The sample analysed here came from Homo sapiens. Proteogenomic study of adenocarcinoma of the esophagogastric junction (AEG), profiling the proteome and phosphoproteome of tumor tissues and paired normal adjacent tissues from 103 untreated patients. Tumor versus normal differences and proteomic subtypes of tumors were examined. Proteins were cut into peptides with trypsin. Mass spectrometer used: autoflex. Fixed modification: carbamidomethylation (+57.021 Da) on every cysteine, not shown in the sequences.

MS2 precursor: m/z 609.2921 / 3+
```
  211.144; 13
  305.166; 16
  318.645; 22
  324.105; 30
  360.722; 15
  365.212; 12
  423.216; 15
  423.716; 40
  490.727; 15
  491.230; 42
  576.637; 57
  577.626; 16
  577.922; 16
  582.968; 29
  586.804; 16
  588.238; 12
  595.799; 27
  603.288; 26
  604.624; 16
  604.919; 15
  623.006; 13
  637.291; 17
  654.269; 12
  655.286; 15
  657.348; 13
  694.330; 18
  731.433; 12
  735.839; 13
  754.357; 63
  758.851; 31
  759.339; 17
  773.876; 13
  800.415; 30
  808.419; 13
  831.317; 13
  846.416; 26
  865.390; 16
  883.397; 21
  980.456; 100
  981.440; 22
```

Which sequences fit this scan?
1. RS[+79.9663]PSKPLPEVTDEYK	0.85
2. RSPS[+79.9663]KPLPEVTDEYK	0.15
Positional isomers that this scan does not fully resolve.

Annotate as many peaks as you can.
211.14 PL internal, 318.65 b5++, 324.11 b2, 423.72 b7++, 490.73 y8++, 576.64 precursor-H3PO4+++, 595.80 y10++, 603.29 precursor-H2O+++, 655.29 y5, 694.33 b12++, 754.36 y6, 758.85 b13++, 846.42 b7, 865.39 y7-H2O, 883.40 y7, 980.46 y8

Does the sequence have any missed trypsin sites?
Count: 1. Location: after R1.